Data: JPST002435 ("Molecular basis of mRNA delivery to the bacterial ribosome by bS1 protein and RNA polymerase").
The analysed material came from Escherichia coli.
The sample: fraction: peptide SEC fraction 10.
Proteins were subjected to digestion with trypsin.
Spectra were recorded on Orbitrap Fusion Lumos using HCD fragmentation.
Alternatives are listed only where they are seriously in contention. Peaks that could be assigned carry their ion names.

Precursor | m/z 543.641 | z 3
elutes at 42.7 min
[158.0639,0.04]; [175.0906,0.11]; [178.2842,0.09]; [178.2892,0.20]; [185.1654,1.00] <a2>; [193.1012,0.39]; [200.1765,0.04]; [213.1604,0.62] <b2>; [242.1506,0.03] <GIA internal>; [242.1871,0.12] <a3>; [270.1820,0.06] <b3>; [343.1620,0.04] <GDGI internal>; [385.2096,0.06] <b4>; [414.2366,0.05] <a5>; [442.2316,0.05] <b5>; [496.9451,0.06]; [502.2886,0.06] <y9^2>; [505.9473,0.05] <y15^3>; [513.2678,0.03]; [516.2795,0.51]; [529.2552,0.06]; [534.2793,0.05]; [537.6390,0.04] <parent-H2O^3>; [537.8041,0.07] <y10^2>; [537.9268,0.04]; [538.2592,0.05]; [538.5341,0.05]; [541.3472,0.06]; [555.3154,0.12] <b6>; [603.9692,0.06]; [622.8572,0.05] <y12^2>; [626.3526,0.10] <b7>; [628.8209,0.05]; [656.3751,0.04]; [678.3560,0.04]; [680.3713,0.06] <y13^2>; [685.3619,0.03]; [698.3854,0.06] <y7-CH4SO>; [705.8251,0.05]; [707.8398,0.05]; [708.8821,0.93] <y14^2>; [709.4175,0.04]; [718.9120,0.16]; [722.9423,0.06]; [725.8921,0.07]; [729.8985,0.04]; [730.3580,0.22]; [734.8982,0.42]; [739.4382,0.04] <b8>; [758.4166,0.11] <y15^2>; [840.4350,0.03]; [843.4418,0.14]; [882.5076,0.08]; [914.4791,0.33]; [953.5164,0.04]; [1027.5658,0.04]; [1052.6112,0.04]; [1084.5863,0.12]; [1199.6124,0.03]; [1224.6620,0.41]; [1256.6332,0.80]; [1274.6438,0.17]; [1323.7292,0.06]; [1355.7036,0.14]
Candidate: IVGDGIAIKPTGNKM[+15.9949]V
Posterior probability: 95%
Chemical formula: C71H125N19O22S
Theoretical neutral mass: 1627.8967 Da
Intensity explained: 40%
Cleavages seen: 8 of 15
Protein match: PTS system glucose-specific EIIA component (crr, P69783)
Protein positions: 46-61
Protein's organism: Escherichia coli
Termini: one end was not made by the enzyme